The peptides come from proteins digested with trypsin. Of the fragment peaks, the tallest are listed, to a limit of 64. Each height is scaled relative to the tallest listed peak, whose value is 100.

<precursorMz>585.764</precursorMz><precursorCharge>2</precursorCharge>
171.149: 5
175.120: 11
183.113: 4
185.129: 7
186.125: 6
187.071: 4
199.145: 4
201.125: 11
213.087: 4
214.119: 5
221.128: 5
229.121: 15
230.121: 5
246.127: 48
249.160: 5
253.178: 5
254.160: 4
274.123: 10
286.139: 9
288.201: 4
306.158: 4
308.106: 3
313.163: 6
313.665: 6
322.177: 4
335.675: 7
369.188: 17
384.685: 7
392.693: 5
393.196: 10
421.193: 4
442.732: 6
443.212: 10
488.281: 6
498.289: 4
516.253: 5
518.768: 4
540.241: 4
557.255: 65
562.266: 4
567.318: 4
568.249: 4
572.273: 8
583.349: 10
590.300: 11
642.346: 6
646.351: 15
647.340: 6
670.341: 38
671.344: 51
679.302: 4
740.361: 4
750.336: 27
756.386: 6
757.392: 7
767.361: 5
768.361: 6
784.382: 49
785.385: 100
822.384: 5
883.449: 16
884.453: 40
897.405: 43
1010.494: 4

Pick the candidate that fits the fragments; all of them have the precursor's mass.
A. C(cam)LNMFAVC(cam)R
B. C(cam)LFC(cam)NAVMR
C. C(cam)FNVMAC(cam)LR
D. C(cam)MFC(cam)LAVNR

C(cam)LFC(cam)NAVMR, listed as B.

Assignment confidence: very high
Annotation: y1 +R (175.120); y2 +M (306.158); y5 +NAV (590.300); y6 +C(cam) (750.336); y7 +F (897.405); y8 +L (1010.494); b2 +C(cam)L (274.123); b3 +F (421.193); y4-NH3^2 (230.121); a2 (246.127); a3 (393.196)